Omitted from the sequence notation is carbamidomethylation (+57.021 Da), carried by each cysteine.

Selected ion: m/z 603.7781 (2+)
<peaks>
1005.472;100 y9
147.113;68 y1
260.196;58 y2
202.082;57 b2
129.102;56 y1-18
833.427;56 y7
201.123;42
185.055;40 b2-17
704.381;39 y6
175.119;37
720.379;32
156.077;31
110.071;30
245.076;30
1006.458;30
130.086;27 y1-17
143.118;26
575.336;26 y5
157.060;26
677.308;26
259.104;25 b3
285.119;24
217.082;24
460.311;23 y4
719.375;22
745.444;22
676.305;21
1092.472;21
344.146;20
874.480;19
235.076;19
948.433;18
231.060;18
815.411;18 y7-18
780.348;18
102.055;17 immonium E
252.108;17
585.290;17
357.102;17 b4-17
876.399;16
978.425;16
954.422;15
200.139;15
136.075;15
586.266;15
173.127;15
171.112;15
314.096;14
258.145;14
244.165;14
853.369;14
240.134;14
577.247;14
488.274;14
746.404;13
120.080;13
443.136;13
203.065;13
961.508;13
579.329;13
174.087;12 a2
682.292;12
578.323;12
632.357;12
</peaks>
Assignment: SNGDEEDSILK [99%]
PTMs: none; Mass error: +0.4 ppm; Share of listed intensity explained: 41%; Cleavages seen: 8 of 10; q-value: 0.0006; Precursor neutral mass: 1205.542 Da; Termini: one end was not made by the enzyme

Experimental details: Protease for the digest: trypsin. MS2 fragmentation method: HCD.